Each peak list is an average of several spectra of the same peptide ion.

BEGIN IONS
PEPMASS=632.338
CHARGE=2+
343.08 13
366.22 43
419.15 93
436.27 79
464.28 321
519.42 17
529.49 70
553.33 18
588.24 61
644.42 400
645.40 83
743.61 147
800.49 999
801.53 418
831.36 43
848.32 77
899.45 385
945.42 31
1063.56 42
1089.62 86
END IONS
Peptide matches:
  SNYVGVDILQR (prob. 0.99)
Molecular formula: C55H90N16O18; Monoisotopic mass: 1262.6619 Da; Explained intensity: 91%; Cleavages seen: 7 of 10; Residues the ladder does not order: S1-Y3, L9-Q10
Explained peaks: {"y7": 800.49, "y7 M+1": 801.53, "y5": 644.42, "y8": 899.45, "b4": 464.28, "y6": 743.61, "b10": 1089.62, "y5 M+1": 645.40, "a4": 436.27, "b8": 848.32, "y4": 529.49, "b8-NH3": 831.36}

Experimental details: Derived from Plasmodium falciparum. Fragmentation by CID. Fragment masses are of low resolution, good to about 0.5 m/z.